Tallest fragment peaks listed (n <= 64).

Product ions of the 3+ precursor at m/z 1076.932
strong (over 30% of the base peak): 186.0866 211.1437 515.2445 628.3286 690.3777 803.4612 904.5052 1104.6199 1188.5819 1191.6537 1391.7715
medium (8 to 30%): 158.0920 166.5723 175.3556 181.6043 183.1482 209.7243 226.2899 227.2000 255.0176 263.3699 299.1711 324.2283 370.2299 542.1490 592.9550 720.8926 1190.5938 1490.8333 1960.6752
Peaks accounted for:
ion	m/z
a2	158.0920
internal PL-CO	183.1482
b2	186.0866
internal PL	211.1437
b3	299.1711
internal PLL	324.2283
b5	515.2445
b6	628.3286
y6	690.3777
y7	803.4612
y8	904.5052
y10	1104.6199
b11	1188.5819
y11	1191.6537
y13	1391.7715
y14	1490.8333
Match: [+57.0215]-GAITDIFAENVVQPLLVSISSITLATETIR
Estimated probability: 0.40
Measured neutral mass: 3227.774 Da

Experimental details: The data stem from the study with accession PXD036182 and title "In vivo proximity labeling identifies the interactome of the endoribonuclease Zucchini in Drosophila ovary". Sample species: Drosophila melanogaster. Ovaries lysed in SDS, acetone precipitated, urea denatured, reduced, alkylated, trypsin digested; biotinylated peptides enriched on streptavidin beads and eluted with acetonitrile/TFA; label-free LC-MS/MS on Orbitrap Eclipse. Experimental condition: material: ovary; extract: streptavidin-enriched biotinylated peptides. Protease for the digest: trypsin. How were the spectra acquired? On Orbitrap Eclipse, using HCD.